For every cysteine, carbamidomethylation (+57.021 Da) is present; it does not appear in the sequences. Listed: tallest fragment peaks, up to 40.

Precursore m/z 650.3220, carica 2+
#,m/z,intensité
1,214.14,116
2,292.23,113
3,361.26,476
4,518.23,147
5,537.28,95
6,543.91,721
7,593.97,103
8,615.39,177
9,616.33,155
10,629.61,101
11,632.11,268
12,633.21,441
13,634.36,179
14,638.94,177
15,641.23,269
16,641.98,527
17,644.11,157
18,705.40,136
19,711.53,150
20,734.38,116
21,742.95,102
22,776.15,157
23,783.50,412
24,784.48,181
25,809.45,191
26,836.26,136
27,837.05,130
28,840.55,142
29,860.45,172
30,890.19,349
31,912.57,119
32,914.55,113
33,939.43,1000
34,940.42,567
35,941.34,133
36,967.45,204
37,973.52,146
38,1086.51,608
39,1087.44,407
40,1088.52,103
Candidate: NSMDFAQIFVK 90%
Bond coverage: 2 of 10 | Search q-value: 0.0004 | Neutral mass: 1298.629 Da
Identified fragments:
- y6, 705.40
- y8, 967.45
- b7-H2O, 776.15
- p-H2O++, 641.23

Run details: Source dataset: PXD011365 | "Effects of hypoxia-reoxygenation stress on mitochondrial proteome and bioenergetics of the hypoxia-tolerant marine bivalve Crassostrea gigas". Organism: Magallana gigas. Recorded for this sample: material: gill mitochondria; extract: phosphoprotein-enriched mitochondrial proteins. Protease for the digest: trypsin. MS2 resolution: low (0.5 m/z tolerance).